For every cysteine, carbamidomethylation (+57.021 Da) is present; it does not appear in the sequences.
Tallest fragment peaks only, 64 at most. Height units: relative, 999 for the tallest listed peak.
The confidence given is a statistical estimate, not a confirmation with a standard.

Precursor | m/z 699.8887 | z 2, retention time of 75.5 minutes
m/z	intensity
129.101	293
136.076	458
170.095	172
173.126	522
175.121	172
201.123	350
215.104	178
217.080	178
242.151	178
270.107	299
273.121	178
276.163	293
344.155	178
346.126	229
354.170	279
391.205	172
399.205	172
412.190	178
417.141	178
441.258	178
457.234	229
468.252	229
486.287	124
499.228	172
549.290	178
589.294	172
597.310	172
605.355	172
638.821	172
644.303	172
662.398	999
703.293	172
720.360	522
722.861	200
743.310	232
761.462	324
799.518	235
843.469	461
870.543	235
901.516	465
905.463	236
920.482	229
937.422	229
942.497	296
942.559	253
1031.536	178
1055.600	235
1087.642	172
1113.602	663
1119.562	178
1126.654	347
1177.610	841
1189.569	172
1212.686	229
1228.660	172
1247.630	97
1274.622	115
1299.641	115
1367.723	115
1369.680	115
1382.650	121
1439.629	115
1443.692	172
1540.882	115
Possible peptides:
1. SGQAIVDAALNALR (confidence 0.90)
Modifications: none | Elemental formula: C59H103N19O20 | Mass error: +0.1 ppm | Matched intensity: 11% | Cleavages seen: 5 of 13 | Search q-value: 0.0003 | Neutral mass: 1397.763 Da | Order not shown by the fragments: S1-Q3, D7-L13
Ions assigned: y8 = 843.469, y11 = 1126.654, y10 = 1055.600, b5 = 457.234, b3 = 273.121, b4 = 344.155, y1 = 175.121

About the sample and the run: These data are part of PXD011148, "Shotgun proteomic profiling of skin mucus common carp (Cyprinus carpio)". The sample was obtained from Cyprinus carpio. Sample conditions: material: skin mucus; treatment: Ichthyophthirius multifiliis exposure by cohabitation; time: 1 day post-exposure; group: exposed 1 day. The digestion used trypsin. Recorded on TripleTOF 5600.